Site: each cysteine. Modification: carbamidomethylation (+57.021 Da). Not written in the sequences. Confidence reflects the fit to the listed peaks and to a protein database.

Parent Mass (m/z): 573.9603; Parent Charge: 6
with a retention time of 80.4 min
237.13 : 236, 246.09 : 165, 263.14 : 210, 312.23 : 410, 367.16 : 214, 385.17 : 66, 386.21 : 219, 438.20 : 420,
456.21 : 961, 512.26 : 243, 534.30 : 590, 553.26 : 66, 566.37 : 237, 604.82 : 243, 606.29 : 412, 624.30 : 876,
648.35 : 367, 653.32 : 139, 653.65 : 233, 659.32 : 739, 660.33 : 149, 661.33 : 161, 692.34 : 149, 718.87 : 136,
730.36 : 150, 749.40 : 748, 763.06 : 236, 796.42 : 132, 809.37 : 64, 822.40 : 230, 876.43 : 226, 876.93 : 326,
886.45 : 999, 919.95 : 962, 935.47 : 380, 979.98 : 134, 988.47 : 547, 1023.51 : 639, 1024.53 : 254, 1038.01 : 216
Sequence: APEGTPAAGGMLVVIVHSAEDVEGKHHTNPYVR [almost certain]
Modifications: none
Molecular formula: C150H236N44O47S
Residues the ladder does not order: A1-T5, A8-G10, M11-V13, V14-I15, A19-D21, V22-E23, G24-K25, P30-R33
Fragment ions:
237.13 : 236 "internal VH", 246.09 : 165 "internal GGM", 263.14 : 210 "internal YV", 312.23 : 410 "internal LVV", 367.16 : 214 "n/a", 385.17 : 66 "internal PEGT", 386.21 : 219 "n/a", 438.20 : 420 "b5-H2O",
456.21 : 961 "b5", 512.26 : 243 "y8^2", 534.30 : 590 "y4", 553.26 : 66 "b6", 566.37 : 237 "n/a", 604.82 : 243 "y10^2", 606.29 : 412 "b7-H2O", 624.30 : 876 "b7",
648.35 : 367 "y5", 653.32 : 139 "n/a", 653.65 : 233 "n/a", 659.32 : 739 "y17^3", 660.33 : 149 "y11-H2O^2", 661.33 : 161 "n/a", 692.34 : 149 "y18^3", 718.87 : 136 "y12^2",
730.36 : 150 "n/a", 749.40 : 748 "y6", 763.06 : 236 "y20^3", 796.42 : 132 "n/a", 809.37 : 64 "b10", 822.40 : 230 "n/a", 876.43 : 226 "y15^2", 876.93 : 326 "y15^2 iso1",
886.45 : 999 "y7", 919.95 : 962 "y16^2", 935.47 : 380 "n/a", 979.98 : 134 "n/a", 988.47 : 547 "y17^2", 1023.51 : 639 "y8", 1024.53 : 254 "n/a", 1038.01 : 216 "y18^2"

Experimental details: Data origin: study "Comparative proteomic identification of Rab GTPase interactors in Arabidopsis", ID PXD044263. Sample origin: Arabidopsis thaliana. The sample: strain: Col-0; material: roots; treatment: naphthyl acetic acid; dose: 5 µM; time: 3 days after treatment (17 days growth); medium: 0.3x Murashige and Skoog, 1% sucrose, liquid; extract: anti-GFP co-immunoprecipitation of crosslinked microsomes. The protease here was trypsin. The peptides were measured on Q Exactive.